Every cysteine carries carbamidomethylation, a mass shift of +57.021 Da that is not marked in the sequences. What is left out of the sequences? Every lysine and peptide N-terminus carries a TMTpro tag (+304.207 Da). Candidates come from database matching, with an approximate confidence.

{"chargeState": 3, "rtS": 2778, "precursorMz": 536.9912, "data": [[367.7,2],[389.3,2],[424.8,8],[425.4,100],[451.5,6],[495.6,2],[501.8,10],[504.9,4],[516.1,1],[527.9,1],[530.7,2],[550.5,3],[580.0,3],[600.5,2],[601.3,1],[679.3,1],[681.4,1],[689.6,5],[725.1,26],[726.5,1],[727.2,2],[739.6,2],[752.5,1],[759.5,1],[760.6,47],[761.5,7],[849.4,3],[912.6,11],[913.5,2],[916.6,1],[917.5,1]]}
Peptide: RSGEDPLVK 0.95
Molecular formula: C58[13C]14H123N15[15N]4O21 | Calculated mass: 1607.9492 Da | Matched intensity: 66% | Bonds covered: 4 of 8 | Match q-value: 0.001 | Peptide ends: one end was not made by the enzyme | Order taken from the database: R1-E4, P6-L7
Labelled peaks: 367.7 = b4++; 425.4 = b5++; 451.5 = y1; 550.5 = y2; 580.0 = b8++; 760.6 = y4; 761.5 = y4 isotope; 849.4 = b5

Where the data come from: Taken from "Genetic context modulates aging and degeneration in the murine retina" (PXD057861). Sampled organism(s): Mus musculus. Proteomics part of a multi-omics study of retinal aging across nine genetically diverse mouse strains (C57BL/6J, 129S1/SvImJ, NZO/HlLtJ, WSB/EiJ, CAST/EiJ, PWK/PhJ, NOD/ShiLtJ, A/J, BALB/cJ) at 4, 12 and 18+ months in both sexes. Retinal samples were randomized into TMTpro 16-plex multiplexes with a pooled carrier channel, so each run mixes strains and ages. Sample details: material: retina; mixed conditions: nine mouse strains at 4, 12 and 18 months, both sexes, plus pooled carrier channel. The proteins had been digested by trypsin. The spectra come from Orbitrap Eclipse, and fragmentation was by CID. The fragment scans are low resolution (about ±0.5 m/z).